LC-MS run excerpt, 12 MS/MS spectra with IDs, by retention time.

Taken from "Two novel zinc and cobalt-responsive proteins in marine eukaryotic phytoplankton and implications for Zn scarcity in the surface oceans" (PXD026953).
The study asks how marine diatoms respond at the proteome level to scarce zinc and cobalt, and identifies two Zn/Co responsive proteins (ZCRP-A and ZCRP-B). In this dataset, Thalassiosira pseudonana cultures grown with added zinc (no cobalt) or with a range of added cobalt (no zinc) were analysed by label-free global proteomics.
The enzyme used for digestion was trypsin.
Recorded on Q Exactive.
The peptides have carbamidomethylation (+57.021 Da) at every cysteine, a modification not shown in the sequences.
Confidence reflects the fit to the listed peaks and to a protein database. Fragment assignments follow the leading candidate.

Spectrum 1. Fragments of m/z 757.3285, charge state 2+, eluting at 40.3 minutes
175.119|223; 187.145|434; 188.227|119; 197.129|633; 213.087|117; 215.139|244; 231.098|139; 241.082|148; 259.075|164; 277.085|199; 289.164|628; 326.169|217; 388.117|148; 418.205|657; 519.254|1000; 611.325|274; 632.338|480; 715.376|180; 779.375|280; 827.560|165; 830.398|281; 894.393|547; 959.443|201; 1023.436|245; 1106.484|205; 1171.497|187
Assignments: y1 = 175.12, y2 = 289.16, y3 = 418.21, y4 = 519.25, y5 = 632.34, y6 = 779.38, y7 = 894.39, y8 = 1023.44, b2 = 215.14, y6-CH4SO = 715.38, y7-CH4SO = 830.40, y8-CH4SO = 959.44, y9-CH4SO = 1106.48, b2-H2O = 197.13, b3-H2O = 326.17, a2 = 187.15, TE-H2O internal = 213.09, TE internal = 231.10, EM[+15.9949]-H2O internal = 259.08, EM[+15.9949] internal = 277.09
Peptide call: LTEM[+15.9949]EDM[+15.9949]LTENR
Posterior probability: 99%
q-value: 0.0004
Measured neutral mass: 1512.642 Da
Residues the ladder does not order: L1-T2, E3-M4

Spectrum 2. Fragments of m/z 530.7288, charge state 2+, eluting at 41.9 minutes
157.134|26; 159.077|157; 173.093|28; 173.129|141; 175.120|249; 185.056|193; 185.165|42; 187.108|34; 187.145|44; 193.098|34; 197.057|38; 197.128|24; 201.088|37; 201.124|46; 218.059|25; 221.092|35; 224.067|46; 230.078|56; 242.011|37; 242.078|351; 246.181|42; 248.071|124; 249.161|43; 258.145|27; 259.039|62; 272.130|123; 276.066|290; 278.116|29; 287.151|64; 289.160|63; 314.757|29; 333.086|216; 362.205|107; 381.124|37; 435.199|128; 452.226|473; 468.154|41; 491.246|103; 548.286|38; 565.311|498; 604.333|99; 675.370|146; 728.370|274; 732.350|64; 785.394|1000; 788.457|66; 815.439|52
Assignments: y1 = 175.12, y2 = 289.16, y3 = 452.23, y4 = 565.31, y5 = 728.37, y6 = 785.39, b2 = 276.07, b3 = 333.09, y3-NH3 = 435.20, y4-NH3 = 548.29, a2 = 248.07, GY-CO internal = 193.10, CG internal = 218.06, GY internal = 221.09, YN internal = 278.12, CGY internal = 381.12
Peptide call: DCGYIYNR
Posterior probability: 99%
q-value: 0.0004
Measured neutral mass: 1059.443 Da
Residues the ladder does not order: D1-C2

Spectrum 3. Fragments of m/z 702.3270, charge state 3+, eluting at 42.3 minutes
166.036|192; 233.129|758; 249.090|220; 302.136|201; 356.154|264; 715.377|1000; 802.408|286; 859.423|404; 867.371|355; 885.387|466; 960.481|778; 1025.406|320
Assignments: y7 = 715.38, y8 = 802.41, y9 = 859.42, y10 = 960.48, b8 = 885.39, b8-H2O = 867.37
Peptide call: ENGHYVNAPYTGSPSGNVNK
Posterior probability: 90%
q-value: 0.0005
Measured neutral mass: 2103.959 Da
Residues the ladder does not order: E1-A8, P9-Y10, P14-K20

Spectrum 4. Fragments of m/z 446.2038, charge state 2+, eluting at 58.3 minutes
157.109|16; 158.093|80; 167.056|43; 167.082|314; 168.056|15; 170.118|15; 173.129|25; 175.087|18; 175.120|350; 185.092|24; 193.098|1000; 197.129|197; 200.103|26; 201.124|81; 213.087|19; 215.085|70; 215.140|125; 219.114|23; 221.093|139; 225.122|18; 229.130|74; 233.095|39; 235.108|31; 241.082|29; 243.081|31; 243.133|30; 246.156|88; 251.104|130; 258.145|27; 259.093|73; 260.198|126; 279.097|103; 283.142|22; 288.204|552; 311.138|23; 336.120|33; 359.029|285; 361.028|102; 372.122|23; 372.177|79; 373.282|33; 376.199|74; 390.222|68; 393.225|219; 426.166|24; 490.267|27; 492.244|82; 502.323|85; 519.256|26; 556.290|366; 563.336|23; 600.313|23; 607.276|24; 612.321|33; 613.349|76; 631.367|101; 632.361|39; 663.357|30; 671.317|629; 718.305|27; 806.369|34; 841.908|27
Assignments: y1 = 175.12, y2 = 246.16, y3 = 393.23, y4 = 556.29, y5 = 671.32, b2 = 221.09, b3 = 336.12, y1-H2O = 157.11, y1-NH3 = 158.09, y2-NH3 = 229.13, y3-NH3 = 376.20, a2 = 193.10, FA internal = 219.11, YD-CO internal = 251.10, YD internal = 279.10, YF internal = 311.14, DYF internal = 426.17
Peptide call: GYDYFAR
Posterior probability: 99%
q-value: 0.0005
Measured neutral mass: 890.393 Da
Residues the ladder does not order: G1-Y2

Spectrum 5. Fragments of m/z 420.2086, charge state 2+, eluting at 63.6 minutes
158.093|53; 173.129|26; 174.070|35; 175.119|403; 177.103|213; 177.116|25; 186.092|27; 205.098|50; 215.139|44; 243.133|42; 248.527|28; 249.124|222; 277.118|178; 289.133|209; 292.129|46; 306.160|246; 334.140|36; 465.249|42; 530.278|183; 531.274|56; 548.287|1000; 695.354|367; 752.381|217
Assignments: y1 = 175.12, y2 = 306.16, y4 = 548.29, y5 = 695.35, y6 = 752.38, b3 = 292.13, y1-NH3 = 158.09, y2-NH3 = 289.13, y4-H2O = 530.28, GF-CO internal = 177.10, GF internal = 205.10, EI-CO internal = 215.14, EI internal = 243.13, FE-CO internal = 249.12, FE internal = 277.12, GFE internal = 334.14
Peptide call: SGFEIMR
Posterior probability: 99%
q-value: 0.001
Measured neutral mass: 838.403 Da
Residues the ladder does not order: E4-I5

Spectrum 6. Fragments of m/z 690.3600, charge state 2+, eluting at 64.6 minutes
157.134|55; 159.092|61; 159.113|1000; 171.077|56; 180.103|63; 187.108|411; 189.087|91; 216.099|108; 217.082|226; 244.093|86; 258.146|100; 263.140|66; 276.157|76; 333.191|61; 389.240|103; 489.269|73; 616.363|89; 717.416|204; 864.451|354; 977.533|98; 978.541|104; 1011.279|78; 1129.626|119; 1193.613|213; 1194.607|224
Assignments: y2 = 276.16, y3 = 389.24, y5 = 616.36, y6 = 717.42, y7 = 864.45, y8 = 977.53, y8^2+ = 489.27, y10 = 1193.61, b2 = 187.11, y2-H2O = 258.15, a2 = 159.11, SE-CO internal = 189.09, TN internal = 216.10, SE internal = 217.08, y8 iso1 = 978.54, y10 iso1 = 1194.61
Peptide call: SVSELM[+15.9949]TNIIEK
Posterior probability: 99%
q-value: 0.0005
Measured neutral mass: 1378.705 Da
Residues the ladder does not order: S1-V2, S3-E4, N8-I9, E11-K12

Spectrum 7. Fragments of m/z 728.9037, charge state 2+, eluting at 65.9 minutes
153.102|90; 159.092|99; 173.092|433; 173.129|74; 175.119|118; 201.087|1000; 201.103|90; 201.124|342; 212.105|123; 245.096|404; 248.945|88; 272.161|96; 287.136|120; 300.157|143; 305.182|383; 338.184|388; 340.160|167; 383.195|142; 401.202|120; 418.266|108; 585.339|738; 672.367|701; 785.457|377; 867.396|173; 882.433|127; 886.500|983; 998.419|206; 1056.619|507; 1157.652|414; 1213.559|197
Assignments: y5 = 585.34, y7 = 785.46, y8 = 886.50, y10 = 1056.62, y11 = 1157.65, b2 = 201.09, b3 = 300.16, b4 = 401.20, b7 = 672.37, b4-H2O = 383.20, a2 = 173.09, a3 = 272.16, VT-CO internal = 173.13, VT internal = 201.12, PN internal = 212.11
Peptide call: AEVTGITLSPNQVK
Posterior probability: 90%
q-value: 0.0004
Measured neutral mass: 1455.793 Da
Residues the ladder does not order: A1-E2, G5-I6, L8-S9, P10-K14

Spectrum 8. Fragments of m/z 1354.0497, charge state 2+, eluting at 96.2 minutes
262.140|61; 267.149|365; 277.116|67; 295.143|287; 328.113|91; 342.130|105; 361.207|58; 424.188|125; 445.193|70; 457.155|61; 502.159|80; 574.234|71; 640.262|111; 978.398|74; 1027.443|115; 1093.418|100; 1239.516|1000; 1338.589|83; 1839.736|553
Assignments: y2 = 262.14, y3 = 361.21, y8 = 1027.44, y10 = 1239.52, y11 = 1338.59, y15 = 1839.74, b2 = 295.14, b3 = 424.19, b5 = 640.26, a2 = 267.15, FE internal = 277.12, PDD internal = 328.11, DPE internal = 342.13, TDLD internal = 445.19, DPED internal = 457.16, PEDC internal = 502.16
Peptide call: FFETDLDPEDCVPDDEYCVVDK
Posterior probability: 90%
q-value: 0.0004
Measured neutral mass: 2706.085 Da
Residues the ladder does not order: T4-D5, L6-D7, P8-C11, P13-D14, D15-V19, D21-K22

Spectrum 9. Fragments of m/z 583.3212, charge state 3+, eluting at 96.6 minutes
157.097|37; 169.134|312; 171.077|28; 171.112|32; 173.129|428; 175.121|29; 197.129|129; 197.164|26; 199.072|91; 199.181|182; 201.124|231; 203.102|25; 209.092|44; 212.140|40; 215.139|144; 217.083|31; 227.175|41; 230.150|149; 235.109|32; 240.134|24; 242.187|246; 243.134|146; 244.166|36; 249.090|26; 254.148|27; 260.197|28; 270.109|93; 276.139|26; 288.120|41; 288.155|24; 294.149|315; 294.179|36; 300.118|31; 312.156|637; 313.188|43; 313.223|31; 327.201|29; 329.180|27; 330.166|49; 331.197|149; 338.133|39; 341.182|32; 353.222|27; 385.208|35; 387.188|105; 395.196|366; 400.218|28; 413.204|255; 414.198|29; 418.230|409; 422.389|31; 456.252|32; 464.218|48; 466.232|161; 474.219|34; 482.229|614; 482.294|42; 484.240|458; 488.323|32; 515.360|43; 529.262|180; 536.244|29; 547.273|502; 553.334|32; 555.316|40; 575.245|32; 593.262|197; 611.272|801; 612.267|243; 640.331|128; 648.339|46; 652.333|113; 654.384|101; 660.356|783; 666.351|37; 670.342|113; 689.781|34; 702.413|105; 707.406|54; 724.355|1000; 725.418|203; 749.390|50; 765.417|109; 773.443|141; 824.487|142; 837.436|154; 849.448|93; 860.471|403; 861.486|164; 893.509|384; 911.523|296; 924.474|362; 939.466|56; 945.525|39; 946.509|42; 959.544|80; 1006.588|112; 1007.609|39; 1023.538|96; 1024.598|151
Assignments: y2 = 294.15, y3 = 395.20, y4 = 482.23, y5 = 611.27, y6 = 724.36, y7 = 837.44, y8 = 924.47, y9 = 1023.54, b2 = 242.19, b5 = 553.33, b6 = 654.38, b7 = 725.42, b8 = 824.49, b9 = 911.52, b10 = 1024.60, y2-CH4SO = 230.15, y2-H2O = 276.14, y3-CH4SO = 331.20, y4-CH4SO = 418.23, y4-H2O = 464.22, y5-CH4SO = 547.27, y5-H2O = 593.26, y6-CH4SO = 660.36, y7-CH4SO = 773.44, y8-CH4SO = 860.47, y9-CH4SO = 959.54, b7-H2O = 707.41, b9-H2O = 893.51, b10-H2O = 1006.59, DTA-H2O internal = 270.11, DTA internal = 288.12, PVD internal = 312.16, IES internal = 330.17, VDTA internal = 387.19, PVDT internal = 413.20, PVDTA internal = 484.24
Peptide call: LKPVDTAVSIIESTM[+15.9949]K
Posterior probability: 99%
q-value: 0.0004
Measured neutral mass: 1746.942 Da
Residues the ladder does not order: L1-K2, P3-D5, M15-K16

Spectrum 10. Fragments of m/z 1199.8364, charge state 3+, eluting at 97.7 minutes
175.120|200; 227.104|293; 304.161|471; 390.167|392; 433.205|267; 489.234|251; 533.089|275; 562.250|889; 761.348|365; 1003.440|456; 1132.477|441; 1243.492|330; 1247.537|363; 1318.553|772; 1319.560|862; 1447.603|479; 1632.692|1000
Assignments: y1 = 175.12, y2 = 304.16, y3 = 433.21, y4 = 562.25, y6 = 761.35, y8 = 1003.44, y9 = 1132.48, y10 = 1247.54, y11 = 1318.55, y12 = 1447.60, y14 = 1632.69, b11 = 1243.49, EP internal = 227.10, PEY internal = 390.17, PEYV internal = 489.23, y11 iso1 = 1319.56
Peptide call: TAFSDTMSCLEPEYVAYGQEADENQAQEEER
Posterior probability: 90%
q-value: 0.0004
Measured neutral mass: 3596.487 Da
Residues the ladder does not order: T1-E11, P12-Y17, G18-Q19, N24-Q25, A26-Q27

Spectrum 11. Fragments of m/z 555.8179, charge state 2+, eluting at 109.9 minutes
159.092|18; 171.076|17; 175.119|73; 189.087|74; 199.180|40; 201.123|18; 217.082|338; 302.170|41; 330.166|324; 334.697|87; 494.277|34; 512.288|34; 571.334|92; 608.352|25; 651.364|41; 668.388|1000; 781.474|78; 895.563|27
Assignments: y1 = 175.12, y4 = 571.33, y5 = 668.39, y5^2+ = 334.70, y6 = 781.47, b2 = 217.08, b3 = 330.17, y5-NH3 = 651.36, a2 = 189.09, a3 = 302.17, IPPW internal = 494.28, immonium W = 159.09
Peptide call: TDLIPPWLR
Posterior probability: 99%
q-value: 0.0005
Measured neutral mass: 1109.621 Da
Residues the ladder does not order: T1-D2, P6-L8

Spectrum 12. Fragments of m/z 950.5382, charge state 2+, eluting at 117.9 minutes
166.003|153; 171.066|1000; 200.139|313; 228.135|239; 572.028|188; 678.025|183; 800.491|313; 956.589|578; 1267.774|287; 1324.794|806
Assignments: y10 = 956.59, y13 = 1267.77, y14 = 1324.79, b2 = 228.14, a2 = 200.14
Peptide call: NISNFGPTLGVVTGALIAR
Posterior probability: 90%
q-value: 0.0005
Measured neutral mass: 1899.062 Da
Residues the ladder does not order: N1-I2, S3-F5, P7-L9, G10-R19